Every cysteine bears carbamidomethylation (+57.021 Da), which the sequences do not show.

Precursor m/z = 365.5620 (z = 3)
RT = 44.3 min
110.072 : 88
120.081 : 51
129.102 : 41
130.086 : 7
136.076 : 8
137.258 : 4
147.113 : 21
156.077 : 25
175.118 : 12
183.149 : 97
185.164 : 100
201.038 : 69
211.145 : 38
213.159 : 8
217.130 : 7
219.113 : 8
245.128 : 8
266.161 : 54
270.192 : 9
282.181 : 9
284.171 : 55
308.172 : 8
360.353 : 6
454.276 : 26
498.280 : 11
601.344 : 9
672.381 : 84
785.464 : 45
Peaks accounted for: 110.072 = imm H; 120.081 = imm F; 129.102 = y1-H2O; 130.086 = y1-NH3; 147.113 = y1; 183.149 = internal-PL-CO; 185.164 = a2; 211.145 = internal-PL; 213.159 = b2; 219.113 = internal-AF; 266.161 = y2-H2O; 282.181 = internal-PLA; 284.171 = y2; 308.172 = internal-GIH; 454.276 = y4; 601.344 = y5; 672.381 = y6; 785.464 = y7
Best match: LVPLAFGIHK
Confidence: secure
Chemical formula: C54H87N13O11 | Monoisotopic mass: 1093.6648 Da | Error: -0.6 ppm | Intensity explained: 82% | Bond coverage: 7 of 9 | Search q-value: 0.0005 | Protein match: Probable elongation factor 1-delta isoform X1 (409015, A0A7M7IGZ1) | Location: 378-387 | Protein's organism: Apis mellifera | Precursor neutral mass: 1093.664 Da

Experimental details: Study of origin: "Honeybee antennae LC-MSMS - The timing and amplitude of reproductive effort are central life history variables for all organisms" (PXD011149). The sample under study is from Apis mellifera. Proteolysis: trypsin. MS used: Q Exactive.